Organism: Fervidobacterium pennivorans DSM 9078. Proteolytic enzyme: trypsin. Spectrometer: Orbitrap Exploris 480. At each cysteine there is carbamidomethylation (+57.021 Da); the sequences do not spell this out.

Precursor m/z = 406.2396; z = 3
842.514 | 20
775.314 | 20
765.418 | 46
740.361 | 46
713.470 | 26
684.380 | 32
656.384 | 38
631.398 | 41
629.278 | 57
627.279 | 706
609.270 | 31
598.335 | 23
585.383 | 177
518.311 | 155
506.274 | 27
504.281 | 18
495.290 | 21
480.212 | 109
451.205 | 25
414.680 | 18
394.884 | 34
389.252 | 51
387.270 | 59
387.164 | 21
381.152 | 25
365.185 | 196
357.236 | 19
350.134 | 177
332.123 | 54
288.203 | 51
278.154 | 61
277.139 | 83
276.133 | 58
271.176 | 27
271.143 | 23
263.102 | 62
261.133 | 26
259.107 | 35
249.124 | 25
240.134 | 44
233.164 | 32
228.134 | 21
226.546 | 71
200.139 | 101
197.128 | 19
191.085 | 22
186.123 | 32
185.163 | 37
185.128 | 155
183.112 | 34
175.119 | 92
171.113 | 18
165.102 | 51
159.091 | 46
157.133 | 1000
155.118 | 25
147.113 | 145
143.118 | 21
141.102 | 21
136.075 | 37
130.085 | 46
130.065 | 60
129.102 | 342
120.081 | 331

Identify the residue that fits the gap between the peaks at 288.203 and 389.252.
The gap amounts to 101.049; the matching residue is threonine (T) at residue mass 101.048.

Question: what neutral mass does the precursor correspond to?
Computed: 1215.697 Da. Method: (m/z − 1.00728) × 3.

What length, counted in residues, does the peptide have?
10 residues.

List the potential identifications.
NLFEKPVTIR (99%)

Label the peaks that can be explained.
120.08  Imm-F
585.38  y5
200.14  a2
175.12  y1
288.20  y2
389.25  y3
186.12  y3-H2O²⁺
271.18  y2-NH3
713.47  y6
495.29  y8²⁺
228.13  b2
842.51  y7
357.24  y6²⁺
Probable second peptide in the scan: AIFDSMK (2+, m/z 406.20): y1 147.11, b2 185.13, y2 278.15, y3 365.19, y4 480.21, y5 627.28, y6 740.36